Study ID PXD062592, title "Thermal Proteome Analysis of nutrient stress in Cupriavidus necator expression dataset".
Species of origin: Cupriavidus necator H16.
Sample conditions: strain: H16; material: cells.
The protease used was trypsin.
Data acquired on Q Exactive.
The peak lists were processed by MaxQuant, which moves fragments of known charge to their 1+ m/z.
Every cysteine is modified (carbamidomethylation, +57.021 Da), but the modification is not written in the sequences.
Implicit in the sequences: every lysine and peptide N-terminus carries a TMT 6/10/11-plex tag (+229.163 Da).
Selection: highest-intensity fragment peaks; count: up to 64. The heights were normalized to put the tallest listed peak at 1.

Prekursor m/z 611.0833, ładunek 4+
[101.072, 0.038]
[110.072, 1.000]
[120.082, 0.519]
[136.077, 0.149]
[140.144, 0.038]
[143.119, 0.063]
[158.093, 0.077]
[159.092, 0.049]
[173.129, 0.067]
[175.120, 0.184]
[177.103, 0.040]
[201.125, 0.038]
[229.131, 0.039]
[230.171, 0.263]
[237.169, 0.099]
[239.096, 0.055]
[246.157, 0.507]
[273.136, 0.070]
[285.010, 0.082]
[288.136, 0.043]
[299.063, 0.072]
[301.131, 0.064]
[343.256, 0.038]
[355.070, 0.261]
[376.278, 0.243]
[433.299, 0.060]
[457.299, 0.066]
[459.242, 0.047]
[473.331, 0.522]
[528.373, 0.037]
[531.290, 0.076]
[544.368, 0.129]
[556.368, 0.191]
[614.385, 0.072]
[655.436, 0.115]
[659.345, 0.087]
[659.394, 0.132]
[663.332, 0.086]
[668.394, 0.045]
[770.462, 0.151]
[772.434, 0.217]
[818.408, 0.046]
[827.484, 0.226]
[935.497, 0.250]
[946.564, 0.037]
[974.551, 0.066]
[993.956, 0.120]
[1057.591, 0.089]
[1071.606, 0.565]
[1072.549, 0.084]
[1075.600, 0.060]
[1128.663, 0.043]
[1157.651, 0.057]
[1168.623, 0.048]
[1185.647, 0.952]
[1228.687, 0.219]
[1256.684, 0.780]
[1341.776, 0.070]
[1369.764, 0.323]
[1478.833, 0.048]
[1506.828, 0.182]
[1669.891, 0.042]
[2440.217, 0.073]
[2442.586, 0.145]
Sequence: RVEAITGDNALHYLQGLDAR
Chance of being right: 0.99
Molecular formula: C103[13C]4H174N31[15N]O33; Calculated mass: 2440.3026 Da; Precursor mass error: +0.6 ppm; Backbone bonds with an ion: 11 of 19; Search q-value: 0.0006; Source protein: Alanine--tRNA ligase (alaS, Q0K823); Position in protein: 693-712; Precursor neutral mass: 2440.304 Da; Stretches of unproven order: R1-E3, A4-D8, G16-D18
Matched peaks:
* 110.072 = imm H
* 1185.647 = b9
* 1256.684 = b10
* 1071.606 = b8
* 246.157 = y2
* 1369.764 = b11
* 230.171 = tag ion
* 935.497 = y8
* 1228.687 = a10
* 772.434 = y7
* 175.120 = y1
* 1506.828 = b12
* 136.077 = imm Y
* 659.345 = y6
* 1072.549 = y9
* 158.093 = y1-NH3
* 531.290 = y5
* 614.385 = b3
* 273.136 = int HY-CO
* 1341.776 = a11
* 301.131 = int HY
* 1157.651 = a9
* 1168.623 = b9-NH3
* 1478.833 = a12
* 459.242 = y8-H2O^2
* 668.394 = b4-NH3
* 1669.891 = b13
* 229.131 = y2-NH3
* 101.072 = imm Q